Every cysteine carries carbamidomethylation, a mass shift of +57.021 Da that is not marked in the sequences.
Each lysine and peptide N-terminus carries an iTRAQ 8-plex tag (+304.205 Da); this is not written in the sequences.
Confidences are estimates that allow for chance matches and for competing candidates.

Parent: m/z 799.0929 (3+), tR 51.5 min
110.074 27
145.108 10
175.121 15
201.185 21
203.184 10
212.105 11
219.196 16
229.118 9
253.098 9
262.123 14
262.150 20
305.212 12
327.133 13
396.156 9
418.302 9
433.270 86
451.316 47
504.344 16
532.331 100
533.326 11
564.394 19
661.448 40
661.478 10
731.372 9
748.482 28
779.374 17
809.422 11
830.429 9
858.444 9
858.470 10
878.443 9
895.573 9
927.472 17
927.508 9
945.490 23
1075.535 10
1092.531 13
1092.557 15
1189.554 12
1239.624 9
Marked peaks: y1+ +K 451.316; y2+ +L 564.394; y3+ +P 661.448; y4+ +S 748.482; b1+ +Q 433.270; b2+ +V 532.331; b6+ 945.490; b7+ +F 1092.557; b8+ +F 1239.624; b6-H2O+ 927.472; b7-NH3+ 1075.535; a2+ 504.344; cleaved tag 305.212
First choice: QVPNDSFFNFFSPLK (prob. 99%)
Modifications: only the fixed ones
Precursor error: -11.0 ppm
Explained intensity: 56%
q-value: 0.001

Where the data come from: Sample from Felis catus. The proteins underwent trypsin digestion. Instrument for these spectra: TripleTOF 5600.